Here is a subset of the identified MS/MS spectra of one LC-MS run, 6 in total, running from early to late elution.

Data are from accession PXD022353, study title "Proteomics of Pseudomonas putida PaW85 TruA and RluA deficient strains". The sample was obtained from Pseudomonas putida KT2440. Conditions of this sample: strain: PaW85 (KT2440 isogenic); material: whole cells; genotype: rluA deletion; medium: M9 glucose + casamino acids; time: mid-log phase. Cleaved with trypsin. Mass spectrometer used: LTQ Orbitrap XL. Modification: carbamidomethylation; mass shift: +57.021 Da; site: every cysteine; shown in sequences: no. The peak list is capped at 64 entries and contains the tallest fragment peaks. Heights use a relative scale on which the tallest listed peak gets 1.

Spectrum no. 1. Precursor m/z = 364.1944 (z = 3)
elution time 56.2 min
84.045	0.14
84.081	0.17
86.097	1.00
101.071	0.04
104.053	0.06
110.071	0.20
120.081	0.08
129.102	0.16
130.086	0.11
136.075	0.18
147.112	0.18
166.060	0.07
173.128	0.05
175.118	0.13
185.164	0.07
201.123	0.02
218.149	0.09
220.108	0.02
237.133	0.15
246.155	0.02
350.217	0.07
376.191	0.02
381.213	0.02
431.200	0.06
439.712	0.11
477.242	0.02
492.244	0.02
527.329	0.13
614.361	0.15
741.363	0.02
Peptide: LVHMTQYAK
Estimated probability: 99%
Assignments: Q-17 immonium 84.045, K-17 immonium 84.081, L/I immonium 86.097, Q immonium 101.071, M immonium 104.053, H immonium 110.071, y1-18 129.102, y1-17 130.086, Y immonium 136.075, y1 147.112, a2 185.164, y2-17 201.123, y2 218.149, internal VH 237.133, b3 350.217, y3 381.213, y7-17^2+ 431.200, y7^2+ 439.712, y4-17 492.244, y6 741.363

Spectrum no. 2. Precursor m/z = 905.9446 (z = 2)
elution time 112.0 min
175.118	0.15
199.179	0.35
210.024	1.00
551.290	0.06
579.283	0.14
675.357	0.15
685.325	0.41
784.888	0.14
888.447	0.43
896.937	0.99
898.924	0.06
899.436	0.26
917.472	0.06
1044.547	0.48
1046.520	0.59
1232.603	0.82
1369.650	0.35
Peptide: ELAQHWEQNAAGTLSR
Estimated probability: 90%
Assignments: y1 175.118, a5 551.290, b5 579.283, y12^2+ 685.325, y14^2+ 784.888, parent-18^2+ 896.937, y9 917.472, y10 1046.520, y11 1232.603, y12 1369.650

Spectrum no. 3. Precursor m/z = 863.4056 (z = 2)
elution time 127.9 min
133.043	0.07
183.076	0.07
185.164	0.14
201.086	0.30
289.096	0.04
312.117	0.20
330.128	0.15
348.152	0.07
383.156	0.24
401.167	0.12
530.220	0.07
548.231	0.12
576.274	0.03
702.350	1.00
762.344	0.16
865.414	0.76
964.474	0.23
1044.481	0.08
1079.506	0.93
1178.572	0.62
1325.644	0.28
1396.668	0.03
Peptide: EAEAFVDVYPQSGGTR
Estimated probability: 99%
Assignments: b2-18 183.076, b2 201.086, b3-18 312.117, b3 330.128, internal EAF 348.152, b4-18 383.156, b4 401.167, b5-18 530.220, b5 548.231, y7 702.350, y8 865.414, y9 964.474, y10 1079.506, y11 1178.572, y12 1325.644, y13 1396.668

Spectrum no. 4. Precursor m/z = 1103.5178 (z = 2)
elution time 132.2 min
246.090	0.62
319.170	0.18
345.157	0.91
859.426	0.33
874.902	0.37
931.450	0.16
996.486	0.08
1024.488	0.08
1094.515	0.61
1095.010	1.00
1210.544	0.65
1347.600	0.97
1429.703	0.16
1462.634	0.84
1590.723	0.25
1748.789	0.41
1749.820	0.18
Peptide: MNVISAKDHGEAFNMLESGR
Estimated probability: 90%
Assignments: b2 246.090, y3 319.170, b3 345.157, b8 859.426, y16^2+ 874.902, y17^2+ 931.450, b9 996.486, y9 1024.488, parent-18^2+ 1094.515, parent-17^2+ 1095.010, y11 1210.544, y12 1347.600, y13 1462.634, y14 1590.723, y16 1748.789

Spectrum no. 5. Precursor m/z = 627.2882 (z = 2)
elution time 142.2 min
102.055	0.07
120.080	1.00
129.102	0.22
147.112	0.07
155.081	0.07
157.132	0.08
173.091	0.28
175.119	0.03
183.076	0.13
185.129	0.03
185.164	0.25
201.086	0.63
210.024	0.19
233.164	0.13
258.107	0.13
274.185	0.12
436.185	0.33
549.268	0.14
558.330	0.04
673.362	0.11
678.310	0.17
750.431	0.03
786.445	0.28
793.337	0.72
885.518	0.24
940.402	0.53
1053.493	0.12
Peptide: EALFDEICEK
Estimated probability: 99%
Assignments: a1 102.055, F immonium 120.080, y1-18 129.102, y1 147.112, internal AL-28 157.132, a2 173.091, b2-18 183.076, internal AL 185.129, b2 201.086, y3 436.185, y4 549.268, y5 678.310, y6 793.337, y7 940.402, y8 1053.493

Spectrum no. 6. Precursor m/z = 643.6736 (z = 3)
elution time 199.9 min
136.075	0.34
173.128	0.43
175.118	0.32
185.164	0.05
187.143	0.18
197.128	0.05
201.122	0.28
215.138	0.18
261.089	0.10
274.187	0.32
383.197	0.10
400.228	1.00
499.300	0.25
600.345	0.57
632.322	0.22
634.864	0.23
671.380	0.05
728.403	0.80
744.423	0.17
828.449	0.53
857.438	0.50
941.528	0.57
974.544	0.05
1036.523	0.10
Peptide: GVVKDITDIMEGATVPGAR
Estimated probability: 99%
Assignments: internal TV-28 173.128, y1 175.118, internal IT-28 187.143, internal VP 197.128, internal TV 201.122, internal IT 215.138, internal ME 261.089, y4-17 383.197, y4 400.228, y5 499.300, y6 600.345, y7 671.380, y8 728.403, b8 828.449, y9 857.438, b9 941.528